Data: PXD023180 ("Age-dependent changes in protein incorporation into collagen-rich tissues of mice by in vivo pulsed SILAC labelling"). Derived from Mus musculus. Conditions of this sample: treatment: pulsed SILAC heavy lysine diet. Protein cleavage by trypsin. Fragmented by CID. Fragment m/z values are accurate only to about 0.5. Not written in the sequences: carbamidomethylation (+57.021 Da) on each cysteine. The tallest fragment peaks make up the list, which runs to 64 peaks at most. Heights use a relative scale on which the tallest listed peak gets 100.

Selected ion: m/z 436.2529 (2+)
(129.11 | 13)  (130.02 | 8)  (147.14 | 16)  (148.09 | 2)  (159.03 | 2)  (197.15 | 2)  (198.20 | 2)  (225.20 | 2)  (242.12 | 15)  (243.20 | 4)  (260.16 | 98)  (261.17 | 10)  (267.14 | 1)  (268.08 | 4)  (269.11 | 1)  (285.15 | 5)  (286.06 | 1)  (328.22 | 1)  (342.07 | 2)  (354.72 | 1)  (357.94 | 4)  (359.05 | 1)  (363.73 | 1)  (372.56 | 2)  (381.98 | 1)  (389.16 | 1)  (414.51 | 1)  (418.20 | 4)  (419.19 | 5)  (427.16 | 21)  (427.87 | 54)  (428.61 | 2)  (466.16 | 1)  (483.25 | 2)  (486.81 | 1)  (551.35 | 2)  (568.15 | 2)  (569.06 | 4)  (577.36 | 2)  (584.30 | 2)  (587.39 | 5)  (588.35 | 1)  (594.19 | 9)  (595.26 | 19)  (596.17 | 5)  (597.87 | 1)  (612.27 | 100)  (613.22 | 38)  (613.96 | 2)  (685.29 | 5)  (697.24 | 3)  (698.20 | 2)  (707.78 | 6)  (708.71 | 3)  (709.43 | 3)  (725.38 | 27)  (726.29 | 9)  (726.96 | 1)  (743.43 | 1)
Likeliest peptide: QRPTEIK
Estimated probability: 99%
Modifications: none
Molecular formula: C37H66N12O12
Calculated mass: 870.4923 Da
Precursor mass error: -1.2 ppm
Neutral mass: 870.491 Da
Order not fixed by the main ion series: Q1-R2, P3-T4
Matched peaks:
(129.11 | 13) [y1-H2O]  (130.02 | 8) [none]  (147.14 | 16) [y1]  (148.09 | 2) [none]  (159.03 | 2) [none]  (197.15 | 2) [none]  (198.20 | 2) [none]  (225.20 | 2) [none]  (242.12 | 15) [y2-H2O or b4 2+]  (243.20 | 4) [none]  (260.16 | 98) [y2]  (261.17 | 10) [none]  (267.14 | 1) [none]  (268.08 | 4) [b2-NH3]  (269.11 | 1) [none]  (285.15 | 5) [b2]  (286.06 | 1) [none]  (328.22 | 1) [none]  (342.07 | 2) [none]  (354.72 | 1) [none]  (357.94 | 4) [none]  (359.05 | 1) [none]  (363.73 | 1) [none]  (372.56 | 2) [none]  (381.98 | 1) [none]  (389.16 | 1) [none]  (414.51 | 1) [none]  (418.20 | 4) [none]  (419.19 | 5) [none]  (427.16 | 21) [precursor-H2O 2+]  (427.87 | 54) [none]  (428.61 | 2) [none]  (466.16 | 1) [none]  (483.25 | 2) [b4]  (486.81 | 1) [none]  (551.35 | 2) [none]  (568.15 | 2) [none]  (569.06 | 4) [none]  (577.36 | 2) [none]  (584.30 | 2) [none]  (587.39 | 5) [y5]  (588.35 | 1) [y5 M+1]  (594.19 | 9) [b5-H2O]  (595.26 | 19) [b5-NH3]  (596.17 | 5) [b5-NH3 M+1]  (597.87 | 1) [none]  (612.27 | 100) [b5]  (613.22 | 38) [b5 M+1]  (613.96 | 2) [none]  (685.29 | 5) [none]  (697.24 | 3) [none]  (698.20 | 2) [none]  (707.78 | 6) [none]  (708.71 | 3) [none]  (709.43 | 3) [none]  (725.38 | 27) [b6]  (726.29 | 9) [b6 M+1]  (726.96 | 1) [none]  (743.43 | 1) [none]